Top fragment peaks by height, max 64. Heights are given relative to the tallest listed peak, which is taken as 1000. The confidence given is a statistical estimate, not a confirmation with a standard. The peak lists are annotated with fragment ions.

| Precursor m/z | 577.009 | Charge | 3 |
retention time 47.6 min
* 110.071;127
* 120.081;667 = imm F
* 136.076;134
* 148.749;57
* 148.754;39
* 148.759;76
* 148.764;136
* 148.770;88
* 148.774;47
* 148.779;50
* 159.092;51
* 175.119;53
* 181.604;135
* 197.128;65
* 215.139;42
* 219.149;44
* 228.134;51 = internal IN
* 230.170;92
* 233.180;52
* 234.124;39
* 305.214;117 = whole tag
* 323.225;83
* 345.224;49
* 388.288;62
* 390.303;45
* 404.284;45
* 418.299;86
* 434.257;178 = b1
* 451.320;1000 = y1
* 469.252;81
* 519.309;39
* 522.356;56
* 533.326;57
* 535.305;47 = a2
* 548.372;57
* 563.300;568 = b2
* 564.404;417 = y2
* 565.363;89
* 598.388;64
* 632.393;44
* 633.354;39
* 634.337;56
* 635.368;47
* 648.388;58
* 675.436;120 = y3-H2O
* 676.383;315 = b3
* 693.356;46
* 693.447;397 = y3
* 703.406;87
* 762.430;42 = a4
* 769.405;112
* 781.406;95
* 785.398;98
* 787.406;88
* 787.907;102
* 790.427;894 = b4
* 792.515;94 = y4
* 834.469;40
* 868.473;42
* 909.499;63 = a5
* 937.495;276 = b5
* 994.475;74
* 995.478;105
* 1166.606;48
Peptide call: (tmtpro)-EEINFVEIK(tmtpro)
How sure: high, 99%
Mods: a TMTpro tag on the N-terminus and a TMTpro tag on K9
Chemical formula: C67[13C]14H131N13[15N]4O23
Matched intensity: 61%
Cleavages seen: 8 of 8
Protein match: Papillary Renal Cell carcinoma (Translocation-associated) (Prcc, Q9EQC8)
Protein's organism: Mus musculus
Observed mass: 1728.005 Da
Order not fixed by the main ion series: none

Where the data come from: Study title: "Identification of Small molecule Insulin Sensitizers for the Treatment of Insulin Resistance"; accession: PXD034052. The sample is from Mus musculus. Sample conditions: multiplex: pooled TMTpro-16plex channels of mixed experimental conditions. Digestion: trypsin. Peptides were fragmented with HCD and the spectra were recorded on Orbitrap Eclipse.